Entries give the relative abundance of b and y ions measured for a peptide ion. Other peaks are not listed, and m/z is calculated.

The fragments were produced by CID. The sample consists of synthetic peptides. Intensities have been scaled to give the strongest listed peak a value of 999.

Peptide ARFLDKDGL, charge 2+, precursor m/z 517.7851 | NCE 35
<pre>
189.123 (60) = y2
228.146 (90) = b2
302.166 (10) = b5 2+
304.150 (60) = y3
366.214 (30) = b6 2+
375.214 (80) = b3
404.216 (10) = y7 2+
423.727 (999) = b7 2+
432.245 (350) = y4
452.238 (370) = b8 2+
482.267 (60) = y8 2+
488.298 (320) = b4
547.272 (110) = y5
603.325 (879) = b5
660.356 (40) = y6
731.420 (539) = b6
807.425 (130) = y7
846.447 (150) = b7
903.468 (20) = b8
</pre>

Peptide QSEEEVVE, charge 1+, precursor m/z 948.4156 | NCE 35
<pre>
345.140 (20) = b3
346.197 (20) = y3
474.183 (40) = b4
475.240 (60) = y4
603.226 (120) = b5
604.282 (20) = y5
702.294 (659) = b6
733.325 (30) = y6
801.362 (999) = b7
820.357 (20) = y7
</pre>

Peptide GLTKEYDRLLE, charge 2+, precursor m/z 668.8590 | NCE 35
<pre>
261.145 (30) = y2
265.153 (10) = b5 2+
272.160 (70) = b3
323.182 (20) = y5 2+
374.229 (30) = y3
400.255 (30) = b4
469.235 (40) = y7 2+
482.248 (80) = b8 2+
529.298 (200) = b5
530.330 (410) = y4
533.282 (190) = y8 2+
538.790 (210) = b9 2+
583.806 (609) = y9 2+
595.332 (559) = b10 2+
640.348 (999) = y10 2+
645.357 (250) = y5
692.361 (70) = b6
807.388 (210) = b7
808.420 (609) = y6
937.463 (719) = y7
963.489 (100) = b8
1065.557 (90) = y8
1076.573 (110) = b9
1166.605 (70) = y9
1189.658 (120) = b10
</pre>

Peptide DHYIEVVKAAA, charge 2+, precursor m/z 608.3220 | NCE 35
<pre>
232.129 (20) = y3
253.093 (420) = b2
360.224 (180) = y4
416.156 (490) = b3
459.293 (130) = y5
492.761 (90) = b8 2+
528.280 (460) = b9 2+
529.241 (240) = b4
550.809 (390) = y10 2+
558.361 (130) = y6
563.798 (999) = b10 2+
658.283 (180) = b5
687.404 (300) = y7
757.352 (340) = b6
800.488 (380) = y8
856.420 (679) = b7
963.551 (440) = y9
984.515 (100) = b8
1055.552 (30) = b9
</pre>

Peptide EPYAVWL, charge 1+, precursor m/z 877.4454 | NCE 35
<pre>
318.181 (46) = y2
390.166 (15) = b3
417.250 (92) = y3
461.203 (108) = b4
488.287 (31) = y4
560.271 (753) = b5
651.350 (61) = y5
746.351 (999) = b6
748.403 (46) = y6
</pre>

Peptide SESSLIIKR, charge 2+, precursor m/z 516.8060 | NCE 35
<pre>
175.119 (90) = y1
217.082 (190) = b2
303.214 (130) = y2
304.114 (80) = b3
321.737 (60) = y5 2+
365.253 (70) = y6 2+
391.146 (30) = b4
408.769 (999) = y7 2+
416.298 (370) = y3
429.750 (40) = b8 2+
473.290 (120) = y8 2+
504.230 (40) = b5
529.382 (460) = y4
617.314 (50) = b6
642.466 (180) = y5
729.498 (220) = y6
730.398 (90) = b7
816.530 (490) = y7
</pre>

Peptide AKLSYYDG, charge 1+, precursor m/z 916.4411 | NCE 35
<pre>
313.223 (10) = b3
354.130 (50) = y3
400.255 (60) = b4
517.193 (30) = y4
563.319 (330) = b5
604.225 (50) = y5
717.309 (150) = y6
726.382 (679) = b6
841.409 (999) = b7
845.404 (40) = y7
</pre>

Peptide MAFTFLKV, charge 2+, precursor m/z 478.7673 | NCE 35
<pre>
203.085 (290) = b2
246.181 (161) = y2
350.153 (226) = b3
359.265 (161) = y3
377.729 (258) = y6 2+
413.247 (97) = y7 2+
420.228 (644) = b7 2+
451.201 (644) = b4
506.334 (161) = y4
598.269 (161) = b5
607.381 (322) = y5
711.353 (548) = b6
754.450 (999) = y6
825.487 (290) = y7
839.448 (387) = b7
</pre>